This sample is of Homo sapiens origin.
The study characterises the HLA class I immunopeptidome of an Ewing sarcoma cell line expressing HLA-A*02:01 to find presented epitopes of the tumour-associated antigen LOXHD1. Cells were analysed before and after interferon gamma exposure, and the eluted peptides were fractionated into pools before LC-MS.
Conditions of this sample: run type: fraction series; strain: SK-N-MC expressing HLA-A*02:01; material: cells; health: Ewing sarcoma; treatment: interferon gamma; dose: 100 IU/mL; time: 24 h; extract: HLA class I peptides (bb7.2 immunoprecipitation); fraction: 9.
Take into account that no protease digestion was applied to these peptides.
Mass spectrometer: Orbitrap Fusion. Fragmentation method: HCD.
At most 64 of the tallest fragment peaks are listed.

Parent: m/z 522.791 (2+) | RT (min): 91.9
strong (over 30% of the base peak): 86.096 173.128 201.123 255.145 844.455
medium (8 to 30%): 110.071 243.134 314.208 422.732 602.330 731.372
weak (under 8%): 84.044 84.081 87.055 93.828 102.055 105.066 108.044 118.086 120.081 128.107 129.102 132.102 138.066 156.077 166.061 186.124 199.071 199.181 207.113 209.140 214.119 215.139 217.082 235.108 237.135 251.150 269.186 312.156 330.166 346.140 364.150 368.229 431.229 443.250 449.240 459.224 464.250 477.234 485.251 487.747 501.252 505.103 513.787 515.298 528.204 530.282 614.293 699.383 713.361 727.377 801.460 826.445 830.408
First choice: SILESFIHV
Assignment confidence: high
Modified residues: none
Chemical formula: C49H77N11O14
Calculated monoisotopic mass: 1043.5651 Da
Explained intensity: 87%
Cleavages seen: 7 of 8
Organism: Homo sapiens
Measured neutral mass: 1043.567 Da
Fragment matches: immonium E-H2O (84.044) | immonium L/I (86.096) | immonium E (102.055) | immonium H (110.071) | y1 (118.086) | immonium F (120.081) | a2 (173.128) | ES-H2O internal (199.071) | b2 (201.123) | SF-CO internal (207.113) | LE-CO internal (215.139) | ES internal (217.082) | SF internal (235.108) | y2-H2O (237.135) | LE internal (243.134) | IH internal (251.150) | y2 (255.145) | LES-H2O internal (312.156) | b3 (314.208) | LES internal (330.166) | ESF-H2O internal (346.140) | ESF internal (364.150) | y3 (368.229) | y7++ (422.732) | b4 (443.250) | b8++ (464.250) | LESF internal (477.234) | SFIH internal (485.251) | p-H2O++ (513.787) | y4 (515.298) | b5 (530.282) | y5 (602.330) | y6-H2O (713.361) | y6 (731.372) | y7-H2O (826.445) | y7 (844.455)